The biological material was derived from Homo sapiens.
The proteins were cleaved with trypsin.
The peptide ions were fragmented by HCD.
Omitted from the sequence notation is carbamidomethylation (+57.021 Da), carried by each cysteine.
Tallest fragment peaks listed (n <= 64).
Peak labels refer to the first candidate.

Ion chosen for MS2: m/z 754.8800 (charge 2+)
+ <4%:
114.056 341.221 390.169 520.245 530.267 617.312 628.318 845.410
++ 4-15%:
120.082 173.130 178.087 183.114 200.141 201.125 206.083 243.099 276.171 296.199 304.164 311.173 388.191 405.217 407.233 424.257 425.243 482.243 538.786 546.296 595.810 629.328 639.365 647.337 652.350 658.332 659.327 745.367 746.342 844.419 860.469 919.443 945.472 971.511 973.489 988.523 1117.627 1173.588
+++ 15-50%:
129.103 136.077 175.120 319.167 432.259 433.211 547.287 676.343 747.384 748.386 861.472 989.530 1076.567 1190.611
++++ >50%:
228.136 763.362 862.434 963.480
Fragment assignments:
ion	m/z
y1	175.120
y2	304.164
y3	432.259
y4	547.287
y6	763.362
y7	862.434
y8	963.480
y8++	482.243
y9	1076.567
y9++	538.786
y10	1190.611
y10++	595.810
y11++	652.350
b1	206.083
b2	319.167
b3	433.211
b4	546.296
y6-NH3	746.342
y7-H2O	844.419
y7-NH3	845.410
y10-NH3	1173.588
b5-H2O	629.328
a1	178.087
a3	405.217
internal TV-CO	173.130
internal TV-H2O	183.114
internal LN-CO	200.141
internal TV	201.125
internal LN	228.136
internal LNL	341.221
immonium Y	136.077
Call: [+42.0106]-YLNLTVSEDKER - very likely
PTMs: acetylation on the N-terminus; Mass error: -4.2 ppm; Explained intensity: 69%; Backbone bonds with an ion: 10 of 11; Species: Homo sapiens; Observed mass: 1507.745 Da; Stretches of unproven order: S7-E8